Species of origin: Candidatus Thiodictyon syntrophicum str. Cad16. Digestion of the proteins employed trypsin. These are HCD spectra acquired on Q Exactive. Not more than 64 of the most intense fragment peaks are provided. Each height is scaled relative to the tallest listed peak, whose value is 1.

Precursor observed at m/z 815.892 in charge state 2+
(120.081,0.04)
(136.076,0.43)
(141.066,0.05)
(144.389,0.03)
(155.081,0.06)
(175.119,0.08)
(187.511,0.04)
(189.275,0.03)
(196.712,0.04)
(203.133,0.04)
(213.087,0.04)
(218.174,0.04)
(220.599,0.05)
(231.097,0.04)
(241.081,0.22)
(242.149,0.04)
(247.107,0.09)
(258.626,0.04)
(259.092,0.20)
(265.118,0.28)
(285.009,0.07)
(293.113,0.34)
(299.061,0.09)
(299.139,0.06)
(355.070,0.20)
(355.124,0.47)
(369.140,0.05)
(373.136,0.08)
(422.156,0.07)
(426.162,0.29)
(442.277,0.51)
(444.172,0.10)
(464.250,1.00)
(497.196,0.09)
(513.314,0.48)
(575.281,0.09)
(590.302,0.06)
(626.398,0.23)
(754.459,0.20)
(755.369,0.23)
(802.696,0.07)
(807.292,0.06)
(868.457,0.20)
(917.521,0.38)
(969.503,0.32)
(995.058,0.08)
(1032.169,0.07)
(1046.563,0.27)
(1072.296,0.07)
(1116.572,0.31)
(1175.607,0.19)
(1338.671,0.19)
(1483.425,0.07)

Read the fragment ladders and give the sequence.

Neutral precursor mass: 1629.769 Da, from m/z 815.892 at charge 2+.

Beginning at water plus a proton (19.018), read the y ions from the C-terminus:
y1 175.119: +156.101 = R
y? 442.277: +267.158 = residues left unassigned
y? 513.314: +71.037 = A
y? 626.398: +113.084 = L/I
y? 754.459: +128.061 = Q
y? 917.521: +163.062 = Y
y? 1046.563: +129.042 = E
y? 1175.607: +129.044 = E
y? 1338.671: +163.064 = Y
From the final y ion to the whole peptide (MH+): 292.11 = a gap that could be E + Y

What the steps support is [292.11]YEEYQLA[267.158]R; they leave the rest open. Leu and Ile weigh the same, so both are written L.

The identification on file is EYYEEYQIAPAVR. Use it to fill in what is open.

292.11: EY, 292.106 by calculation
267.158: PAV, 267.158 by calculation
Total: 1629.767 Da calculated, 1629.769 Da from the precursor.

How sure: 98%
Fragment assignments:
175.119: y1
442.277: y4
513.314: y5
626.398: y6
754.459: y7
917.521: y8
1046.563: y9
1175.607: y10
1338.671: y11
293.113: b2
265.118: a2
242.149: QI internal
422.156: YEE internal
136.076: immonium Y
Further peaks fit a co-eluting peptide: EENAAFTIYQPGYK (2+), giving b2 259.092, b3 373.136, b4 444.172, y4 464.250, y6 755.369, y7 868.457, y8 969.503, y9 1116.572